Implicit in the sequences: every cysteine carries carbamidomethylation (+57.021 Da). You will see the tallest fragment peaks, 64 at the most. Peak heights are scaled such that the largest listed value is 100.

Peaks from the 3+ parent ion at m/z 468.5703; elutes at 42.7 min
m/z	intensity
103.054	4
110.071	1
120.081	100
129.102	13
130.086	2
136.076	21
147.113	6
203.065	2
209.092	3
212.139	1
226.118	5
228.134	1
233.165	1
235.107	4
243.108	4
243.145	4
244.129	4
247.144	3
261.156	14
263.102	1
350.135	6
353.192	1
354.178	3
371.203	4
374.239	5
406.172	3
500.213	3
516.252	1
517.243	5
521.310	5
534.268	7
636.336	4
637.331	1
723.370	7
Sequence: KNQYFSDFINK, 99%
PTMs: none | Intensity explained: 93% | Bonds covered: 9 of 10 | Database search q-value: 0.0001
Annotation:
ion	m/z
y1	147.113
y2	261.156
y3	374.239
y4	521.310
y5	636.336
y6	723.370
b2	243.145
b3	371.203
b4	534.268
y1-H2O	129.102
y1-NH3	130.086
y2-NH3	244.129
b2-NH3	226.118
b3-H2O	353.192
b3-NH3	354.178
b4-H2O	516.252
b4-NH3	517.243
internal-SD	203.065
internal-IN	228.134
internal-FS	235.107
internal-NQ	243.108
internal-DF	263.102
internal-FSD	350.135
internal-NQY	406.172
immonium F	120.081
immonium Y	136.076

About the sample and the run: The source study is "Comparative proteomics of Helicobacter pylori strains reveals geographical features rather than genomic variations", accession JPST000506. Recorded for this sample: organism: Helicobacter pylori. The proteins had been digested by trypsin.